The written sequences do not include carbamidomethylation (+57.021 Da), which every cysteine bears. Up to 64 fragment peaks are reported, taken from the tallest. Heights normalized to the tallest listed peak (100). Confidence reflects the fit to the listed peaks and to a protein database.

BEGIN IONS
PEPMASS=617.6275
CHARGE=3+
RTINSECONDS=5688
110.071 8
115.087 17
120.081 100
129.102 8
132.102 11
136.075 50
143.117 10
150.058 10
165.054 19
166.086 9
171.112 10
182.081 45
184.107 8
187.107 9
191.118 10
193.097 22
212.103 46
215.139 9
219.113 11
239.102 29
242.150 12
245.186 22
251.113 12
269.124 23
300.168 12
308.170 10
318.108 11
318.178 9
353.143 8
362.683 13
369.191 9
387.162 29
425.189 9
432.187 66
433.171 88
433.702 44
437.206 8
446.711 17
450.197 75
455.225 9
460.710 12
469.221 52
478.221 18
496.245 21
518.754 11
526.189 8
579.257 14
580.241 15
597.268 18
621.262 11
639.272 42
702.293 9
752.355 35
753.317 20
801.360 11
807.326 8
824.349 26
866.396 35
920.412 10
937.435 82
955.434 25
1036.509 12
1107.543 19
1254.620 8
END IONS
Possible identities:
#1 IGHESDINAVAFFPNGY, probability 0.99
PTMs: none
Elemental formula: C85H119N21O26
Calculated mass: 1849.8635 Da
Mass error: -1.5 ppm
Cleavages seen: 14 of 16
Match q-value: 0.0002
Organism: Homo sapiens
Measured neutral mass: 1849.861 Da
Stretches of unproven order: I1-G2, S5-D6
Assigned peaks: 110.071 H immonium, 120.081 F immonium, 136.075 Y immonium, 143.117 a2, 171.112 b2, 182.081 y1, 184.107 internal-PN-CO, 212.103 internal-PN, 219.113 b4^2, 239.102 y2, 242.150 internal-AVA, 269.124 internal-PNG, 308.170 b3, 318.178 internal-VAF, 353.143 y3, 425.189 b8-NH3^2, 432.187 y4-H2O, 433.171 y4-NH3, 433.702 b8^2, 450.197 y4, 460.710 b9-NH3^2, 469.221 b9^2, 518.754 b10^2, 580.241 y5-NH3, 597.268 y5, 621.262 b6-H2O, 639.272 b6, 752.355 b7, 866.396 b8, 920.412 b9-NH3, 937.435 b9, 1036.509 b10, 1107.543 b11, 1254.620 b12

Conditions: The sample was obtained from Homo sapiens. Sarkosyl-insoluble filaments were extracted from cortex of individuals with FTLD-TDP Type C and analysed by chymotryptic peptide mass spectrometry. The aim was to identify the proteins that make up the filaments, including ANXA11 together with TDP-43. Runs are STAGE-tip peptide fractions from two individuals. Recorded for this sample: material: prefrontal cortex, sarkosyl-insoluble filament extract; clinical group: FTLD-TDP type C; extract: sarkosyl-insoluble, chymotrypsin digest; fraction: 1. The protease used was chymotrypsin. Instrument: Q Exactive Plus (fragmentation by HCD).